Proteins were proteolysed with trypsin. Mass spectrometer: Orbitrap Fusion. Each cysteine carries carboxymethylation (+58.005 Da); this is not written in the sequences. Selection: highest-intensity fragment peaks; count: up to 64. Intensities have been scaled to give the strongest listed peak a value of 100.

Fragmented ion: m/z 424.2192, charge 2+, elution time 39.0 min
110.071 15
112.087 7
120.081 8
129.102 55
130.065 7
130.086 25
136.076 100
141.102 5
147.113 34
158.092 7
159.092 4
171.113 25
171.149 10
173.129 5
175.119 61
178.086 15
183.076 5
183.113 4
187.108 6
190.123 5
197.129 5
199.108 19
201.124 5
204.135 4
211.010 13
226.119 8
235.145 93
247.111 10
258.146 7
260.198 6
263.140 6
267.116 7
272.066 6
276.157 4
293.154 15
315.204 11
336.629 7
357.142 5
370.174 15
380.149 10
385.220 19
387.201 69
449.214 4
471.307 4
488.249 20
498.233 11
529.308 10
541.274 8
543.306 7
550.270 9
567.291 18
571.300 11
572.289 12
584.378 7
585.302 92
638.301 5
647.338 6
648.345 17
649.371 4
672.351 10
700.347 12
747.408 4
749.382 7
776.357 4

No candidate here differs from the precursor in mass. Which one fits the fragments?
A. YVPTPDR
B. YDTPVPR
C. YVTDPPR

A, YVPTPDR.

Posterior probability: 85%
Fragment annotation:
- imm(Y), 136.076
- a2, 235.145
- y5, 585.302
- y3, 387.201
- y1, 175.119
- int(PT-CO), 171.113
- y4, 488.249
- int(PT), 199.108
- y5-H2O, 567.291
- y3-NH3, 370.174
- y5^2, 293.154
- imm(R-NH3), 112.087
- y1-NH3, 158.092
- b2, 263.140
- int(VP), 197.129